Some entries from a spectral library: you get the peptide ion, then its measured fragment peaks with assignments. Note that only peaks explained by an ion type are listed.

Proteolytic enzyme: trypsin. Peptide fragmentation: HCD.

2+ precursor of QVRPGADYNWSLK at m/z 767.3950
129.102 = 59 y1-H2O
130.086 = 43 y1-NH3
136.076 = 41 immonium Y
147.113 = 87 y1
159.092 = 84 immonium W
260.197 = 36 y2
347.230 = 35 y3
384.236 = 23 b3
724.375 = 58 b7
758.391 = 42 p-H2O 2+
758.883 = 41 p-NH3 2+
887.439 = 25 b8
1001.482 = 100 b9
1187.563 = 23 b10
1246.600 = 22 a11
1256.581 = 29 b11-H2O
1274.592 = 44 b11
1359.680 = 37 a12
1387.676 = 21 b12
Match probability: 99%

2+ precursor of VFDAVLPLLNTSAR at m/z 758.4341
120.081 = 13 immonium F
143.118 = 3 int AV-CO
171.113 = 2 int AV
175.119 = 4 y1
187.072 = 3 int DA
211.144 = 2 int LP
213.160 = 3 int VL
219.149 = 12 a2
247.144 = 7 b2
263.103 = 4 int FD
284.196 = 2 int AVL
286.140 = 11 int DAV
334.140 = 12 int FDA
362.171 = 19 b3
399.224 = 5 int DAVL
405.213 = 8 a4
433.208 = 20 b4
436.254 = 3 y8 2+
504.282 = 4 a5
532.277 = 4 b5
548.277 = 3 y5
661.362 = 4 y6
774.449 = 3 y7
854.476 = 4 y8-NH3
871.500 = 100 y8
984.584 = 40 y9
1083.653 = 16 y10
1154.687 = 6 y11
1269.716 = 14 y12
Match probability: 99%

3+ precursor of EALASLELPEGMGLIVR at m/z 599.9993
102.055 = 19 a1
104.053 = 13 immonium M
158.093 = 9 y1-NH3
173.092 = 11 a2
173.129 = 11 int SL-CO
175.119 = 22 y1
199.108 = 25 int PE-CO
201.087 = 16 b2
201.124 = 16 int SL
227.103 = 27 int PE
243.134 = 12 int LE
284.124 = 18 int PEG
296.161 = 15 b3-H2O
314.171 = 12 b3
330.166 = 14 int SLE
367.198 = 9 b4-H2O
387.272 = 10 y3
401.203 = 8 int ASLE
454.230 = 11 b5-H2O
477.266 = 9 y9-H2O 2+
486.271 = 45 y9 2+
557.377 = 44 y5
567.315 = 8 b6-H2O
688.419 = 12 y6
696.350 = 12 b7-H2O
714.362 = 10 b7
745.440 = 78 y7
874.482 = 49 y8
971.535 = 100 y9
Match probability: 99%